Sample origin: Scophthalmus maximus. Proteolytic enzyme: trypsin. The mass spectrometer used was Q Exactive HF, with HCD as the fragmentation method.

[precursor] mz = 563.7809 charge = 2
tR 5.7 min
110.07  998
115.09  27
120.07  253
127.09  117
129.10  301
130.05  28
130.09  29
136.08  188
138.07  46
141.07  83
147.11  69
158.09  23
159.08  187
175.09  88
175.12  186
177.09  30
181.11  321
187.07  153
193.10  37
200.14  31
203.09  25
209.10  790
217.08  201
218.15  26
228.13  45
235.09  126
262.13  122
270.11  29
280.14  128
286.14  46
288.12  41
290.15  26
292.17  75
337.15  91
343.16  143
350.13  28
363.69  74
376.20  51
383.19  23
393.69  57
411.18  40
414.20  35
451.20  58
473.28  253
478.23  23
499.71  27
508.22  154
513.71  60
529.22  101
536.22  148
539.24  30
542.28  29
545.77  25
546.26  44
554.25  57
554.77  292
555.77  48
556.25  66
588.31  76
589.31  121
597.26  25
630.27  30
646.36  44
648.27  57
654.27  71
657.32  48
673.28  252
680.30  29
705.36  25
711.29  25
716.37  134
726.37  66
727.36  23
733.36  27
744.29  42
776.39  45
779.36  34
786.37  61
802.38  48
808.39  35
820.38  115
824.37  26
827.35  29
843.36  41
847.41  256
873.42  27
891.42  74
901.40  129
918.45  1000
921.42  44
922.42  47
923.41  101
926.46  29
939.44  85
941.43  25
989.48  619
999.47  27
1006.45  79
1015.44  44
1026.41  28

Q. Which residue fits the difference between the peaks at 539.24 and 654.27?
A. The gap is 115.03, which matches aspartate (D), residue mass 115.03.

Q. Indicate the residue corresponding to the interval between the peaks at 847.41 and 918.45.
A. The gap amounts to 71.04; the matching residue is alanine (A) at residue mass 71.04.

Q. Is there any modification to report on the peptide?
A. The answer is no.

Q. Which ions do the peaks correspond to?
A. 110.07 [imm H], 158.09 [y1-NH3+], 175.09 [int(AM-CO)], 175.12 [y1+], 181.11 [a2+], 203.09 [int(AM)], 209.10 [b2+], 262.13 [b3-H2O+], 280.14 [b3+], 286.14 [y5-NH3++], 383.19 [a4+], 411.18 [b4+], 414.20 [int(QDGL)], 473.28 [y4+], 539.24 [b5+], 554.77 [precursor-H2O++], 588.31 [y5+], 654.27 [b6+], 711.29 [b7+], 716.37 [y6+], 824.37 [b8+], 847.41 [y7+], 918.45 [y8+], 989.48 [y9+]

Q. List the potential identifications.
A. HAAMQDGLQR (prob. 90%)
Likely also present: LNDLHC[Carbamidomethyl]SNR (2+), giving 228.13 [b2+], 343.16 [b3+], 376.20 [y3+], 536.22 [y4+], 673.28 [y5+], 786.37 [y6+]